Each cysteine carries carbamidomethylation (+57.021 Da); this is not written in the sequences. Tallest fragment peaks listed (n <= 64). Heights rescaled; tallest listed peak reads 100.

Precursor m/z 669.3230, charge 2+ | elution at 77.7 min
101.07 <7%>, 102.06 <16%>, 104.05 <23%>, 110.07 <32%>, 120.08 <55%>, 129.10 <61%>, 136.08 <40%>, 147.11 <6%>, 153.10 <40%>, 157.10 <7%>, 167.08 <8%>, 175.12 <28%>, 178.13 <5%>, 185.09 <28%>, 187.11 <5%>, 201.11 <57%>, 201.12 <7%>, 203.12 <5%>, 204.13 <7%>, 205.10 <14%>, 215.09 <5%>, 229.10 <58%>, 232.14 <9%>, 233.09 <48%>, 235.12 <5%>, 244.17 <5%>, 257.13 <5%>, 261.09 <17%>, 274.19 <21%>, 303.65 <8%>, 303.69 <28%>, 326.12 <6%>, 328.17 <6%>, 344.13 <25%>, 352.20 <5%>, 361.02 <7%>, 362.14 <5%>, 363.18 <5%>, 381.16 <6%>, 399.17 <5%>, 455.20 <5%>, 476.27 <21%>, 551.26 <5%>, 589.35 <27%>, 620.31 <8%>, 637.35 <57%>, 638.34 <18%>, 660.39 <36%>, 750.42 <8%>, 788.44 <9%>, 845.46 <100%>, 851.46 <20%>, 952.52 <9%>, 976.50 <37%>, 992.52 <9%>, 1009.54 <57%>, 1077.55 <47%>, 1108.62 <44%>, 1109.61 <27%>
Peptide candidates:
* EMTMGQALLMGR	99%
Mods: none
Molecular formula: C54H96N16O17S3
Mass error: +1.0 ppm
Intensity explained: 37%
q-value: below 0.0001
Protein's organism: Streptococcus mutans
Measured neutral mass: 1336.631 Da
Order taken from the database: E1-M2
Interpreted peaks: {"175.12": "y1+", "232.14": "y2+", "363.18": "y3+", "476.27": "y4+", "589.35": "y5+", "660.39": "y6+", "788.44": "y7+", "845.46": "y8+", "976.50": "y9+", "1077.55": "y10+", "261.09": "b2+", "362.14": "b3+", "344.13": "b3-H2O+", "102.06": "a1+", "233.09": "a2+", "257.13": "GQA internal", "101.07": "imm(Q)", "104.05": "imm(M)"}

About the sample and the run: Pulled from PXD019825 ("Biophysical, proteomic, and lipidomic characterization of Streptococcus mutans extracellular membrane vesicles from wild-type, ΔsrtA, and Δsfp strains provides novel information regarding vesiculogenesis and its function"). The specimen is from Streptococcus mutans serotype C. Experimental condition: material: cytoplasmic membrane; medium: Terleckyj defined medium; genotype: wild type. Protein cleavage by trypsin. Spectra were acquired on Q Exactive HF.